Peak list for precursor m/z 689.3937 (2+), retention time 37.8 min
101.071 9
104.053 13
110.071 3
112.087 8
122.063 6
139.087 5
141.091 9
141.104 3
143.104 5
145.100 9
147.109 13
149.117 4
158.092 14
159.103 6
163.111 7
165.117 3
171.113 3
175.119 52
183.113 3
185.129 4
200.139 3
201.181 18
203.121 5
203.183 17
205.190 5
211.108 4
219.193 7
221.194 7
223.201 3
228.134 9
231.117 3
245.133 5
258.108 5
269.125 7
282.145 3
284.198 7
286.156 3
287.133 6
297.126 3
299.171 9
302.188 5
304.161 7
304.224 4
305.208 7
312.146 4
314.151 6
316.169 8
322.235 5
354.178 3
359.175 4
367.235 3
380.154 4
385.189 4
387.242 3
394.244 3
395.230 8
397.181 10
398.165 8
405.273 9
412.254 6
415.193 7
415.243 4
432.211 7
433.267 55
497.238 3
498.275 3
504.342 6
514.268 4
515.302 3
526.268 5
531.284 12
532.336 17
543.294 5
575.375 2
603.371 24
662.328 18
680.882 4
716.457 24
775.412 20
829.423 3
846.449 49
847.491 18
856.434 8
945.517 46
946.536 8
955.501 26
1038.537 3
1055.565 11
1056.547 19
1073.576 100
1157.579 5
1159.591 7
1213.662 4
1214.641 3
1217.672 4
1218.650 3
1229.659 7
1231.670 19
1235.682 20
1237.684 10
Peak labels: 101.071 immonium Q | 104.053 immonium M | 112.087 immonium R-NH3 | 158.092 y1-NH3 | 171.113 int. VA | 175.119 y1 | 185.129 int. AL | 200.139 int. VQ-CO | 203.121 int. MV-CO | 228.134 int. VQ | 231.117 int. MV | 245.133 int. LM | 258.108 int. QE | 284.198 int. VAL | 287.133 y2-NH3 | 304.161 y2 | 316.169 int. ALM | 359.175 int. MVQ | 405.273 a1 | 415.193 y3-NH3 | 433.267 b1 | 504.342 a2 | 514.268 y4-NH3 | 531.284 y4 | 532.336 b2 | 575.375 a3 | 603.371 b3 | 662.328 y5 | 680.882 p-NH3²⁺ | 716.457 b4 | 775.412 y6 | 829.423 y7-NH3 | 846.449 y7 | 847.491 b5 | 945.517 y8
Peptide: (itraq8)-QVALMVQER
Confidence: near certain, 99%
Monoisotopic mass: 1376.7753 Da | Bond coverage: 7 of 8 | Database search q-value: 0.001 | Neutral mass: 1376.773 Da | Order not shown by the fragments: V6-Q7

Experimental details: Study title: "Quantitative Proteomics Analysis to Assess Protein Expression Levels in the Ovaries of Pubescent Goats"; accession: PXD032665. The sample material stems from Capra hircus. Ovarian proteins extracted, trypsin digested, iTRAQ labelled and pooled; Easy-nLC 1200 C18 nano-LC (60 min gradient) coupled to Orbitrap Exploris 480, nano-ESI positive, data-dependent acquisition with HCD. Enzyme: trypsin.